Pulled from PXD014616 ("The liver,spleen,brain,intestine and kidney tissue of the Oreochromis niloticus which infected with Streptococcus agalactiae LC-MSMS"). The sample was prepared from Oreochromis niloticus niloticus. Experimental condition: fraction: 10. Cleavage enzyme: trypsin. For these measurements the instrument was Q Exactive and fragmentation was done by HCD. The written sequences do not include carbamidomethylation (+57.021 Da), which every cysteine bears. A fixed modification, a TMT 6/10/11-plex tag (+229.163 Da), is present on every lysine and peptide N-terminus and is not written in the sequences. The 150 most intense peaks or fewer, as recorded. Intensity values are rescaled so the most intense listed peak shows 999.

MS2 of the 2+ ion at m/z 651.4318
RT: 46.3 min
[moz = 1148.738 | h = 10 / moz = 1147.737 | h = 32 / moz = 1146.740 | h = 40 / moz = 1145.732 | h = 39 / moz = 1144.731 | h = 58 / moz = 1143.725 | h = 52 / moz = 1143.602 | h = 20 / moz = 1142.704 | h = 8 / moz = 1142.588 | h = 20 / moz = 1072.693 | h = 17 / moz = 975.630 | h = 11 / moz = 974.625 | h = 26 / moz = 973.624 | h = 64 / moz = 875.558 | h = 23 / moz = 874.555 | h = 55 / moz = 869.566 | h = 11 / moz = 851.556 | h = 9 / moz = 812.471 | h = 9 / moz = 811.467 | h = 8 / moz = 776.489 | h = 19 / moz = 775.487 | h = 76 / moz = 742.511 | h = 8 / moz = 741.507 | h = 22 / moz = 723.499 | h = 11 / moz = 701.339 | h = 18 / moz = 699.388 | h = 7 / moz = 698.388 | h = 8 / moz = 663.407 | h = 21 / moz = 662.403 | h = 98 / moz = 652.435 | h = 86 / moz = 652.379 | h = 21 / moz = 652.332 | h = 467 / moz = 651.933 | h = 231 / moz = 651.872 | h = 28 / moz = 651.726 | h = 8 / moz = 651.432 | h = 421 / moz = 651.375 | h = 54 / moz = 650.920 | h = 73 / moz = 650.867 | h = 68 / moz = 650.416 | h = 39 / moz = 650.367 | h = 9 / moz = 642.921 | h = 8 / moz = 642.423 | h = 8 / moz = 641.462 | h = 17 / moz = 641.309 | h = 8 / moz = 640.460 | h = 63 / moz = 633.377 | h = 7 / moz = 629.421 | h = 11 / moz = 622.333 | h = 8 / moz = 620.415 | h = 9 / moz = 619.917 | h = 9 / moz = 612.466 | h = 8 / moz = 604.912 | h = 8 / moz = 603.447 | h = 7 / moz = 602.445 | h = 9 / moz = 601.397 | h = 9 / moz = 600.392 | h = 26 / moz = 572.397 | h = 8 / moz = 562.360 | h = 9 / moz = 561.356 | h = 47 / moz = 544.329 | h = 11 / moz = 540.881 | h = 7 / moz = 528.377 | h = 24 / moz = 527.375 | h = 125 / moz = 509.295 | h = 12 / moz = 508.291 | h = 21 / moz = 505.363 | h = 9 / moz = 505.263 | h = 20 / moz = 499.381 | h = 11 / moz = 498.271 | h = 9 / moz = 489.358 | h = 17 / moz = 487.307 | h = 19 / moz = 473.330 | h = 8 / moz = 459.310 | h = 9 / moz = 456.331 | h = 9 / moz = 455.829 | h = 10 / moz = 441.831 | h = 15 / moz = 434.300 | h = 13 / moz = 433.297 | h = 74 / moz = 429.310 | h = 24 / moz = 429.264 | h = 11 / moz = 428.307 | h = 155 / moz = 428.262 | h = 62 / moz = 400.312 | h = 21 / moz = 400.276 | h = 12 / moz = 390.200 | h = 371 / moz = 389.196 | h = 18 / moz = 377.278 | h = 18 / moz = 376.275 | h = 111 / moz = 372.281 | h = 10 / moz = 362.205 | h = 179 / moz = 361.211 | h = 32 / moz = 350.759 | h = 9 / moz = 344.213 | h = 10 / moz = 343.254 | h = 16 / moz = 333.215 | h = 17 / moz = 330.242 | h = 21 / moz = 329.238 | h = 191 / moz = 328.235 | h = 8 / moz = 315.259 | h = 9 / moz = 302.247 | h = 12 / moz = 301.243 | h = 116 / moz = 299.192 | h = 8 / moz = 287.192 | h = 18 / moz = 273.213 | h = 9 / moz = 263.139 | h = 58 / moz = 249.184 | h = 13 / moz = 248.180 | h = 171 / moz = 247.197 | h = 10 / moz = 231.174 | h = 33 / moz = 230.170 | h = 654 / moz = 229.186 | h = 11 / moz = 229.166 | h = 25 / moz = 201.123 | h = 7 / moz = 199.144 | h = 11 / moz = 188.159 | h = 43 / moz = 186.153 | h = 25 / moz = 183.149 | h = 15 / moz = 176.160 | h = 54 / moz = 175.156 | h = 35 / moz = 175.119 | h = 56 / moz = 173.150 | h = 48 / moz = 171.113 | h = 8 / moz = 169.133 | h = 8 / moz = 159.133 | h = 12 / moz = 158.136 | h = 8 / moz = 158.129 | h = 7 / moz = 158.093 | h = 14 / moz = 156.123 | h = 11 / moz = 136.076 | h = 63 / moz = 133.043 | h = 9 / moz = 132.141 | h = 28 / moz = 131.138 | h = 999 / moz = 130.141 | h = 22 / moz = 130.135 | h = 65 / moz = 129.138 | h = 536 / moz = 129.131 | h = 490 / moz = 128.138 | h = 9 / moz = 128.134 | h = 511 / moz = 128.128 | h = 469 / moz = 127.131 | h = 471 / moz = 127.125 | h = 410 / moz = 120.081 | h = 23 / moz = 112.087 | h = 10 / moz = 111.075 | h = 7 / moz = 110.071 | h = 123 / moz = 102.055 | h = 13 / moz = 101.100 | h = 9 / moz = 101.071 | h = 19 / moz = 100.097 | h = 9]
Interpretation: VVVITQGK (confidence 99%)
Elemental formula: C54[13C]8H110N12[15N]2O15
Error: +0.5 ppm
Matched intensity: 69%
Cleavages seen: 7 of 7
Protein's organism: Oreochromis niloticus
Observed mass: 1300.849 Da
Residues whose order the peaks leave open: none
Ions assigned:
imm(Q) 101.07
reporter ion 127.13
reporter ion 127.13
reporter ion 128.13
reporter ion 128.13
reporter ion 128.14
reporter ion 129.13
reporter ion 129.14
reporter ion 130.14
reporter ion 130.14
reporter ion 131.14
reporter ion M+1 132.14
tag ion 230.17
tag ion M+1 231.17
a1 301.24
a1 M+1 302.25
b1 329.24
b1 M+1 330.24
y1 376.28
y1 M+1 377.28
a2 400.31
b2 428.31
b2 M+1 429.31
y2 433.30
y2 M+1 434.30
a3 499.38
b3 527.38
b3 M+1 528.38
y3-NH3 544.33
y3 561.36
y3 M+1 562.36
a4 612.47
b4 640.46
b4 M+1 641.46
prec-H2O^2 642.42
prec-NH3^2 642.92
prec^2 651.43
prec^2 M+1 651.93
prec^2 M+2 652.44
y4 662.40
y4 M+1 663.41
b5-H2O 723.50
b5 741.51
b5 M+1 742.51
y5 775.49
y5 M+1 776.49
b6-H2O 851.56
b6 869.57
y6 874.56
y6 M+1 875.56
y7 973.62
y7 M+1 974.63
y7 M+2 975.63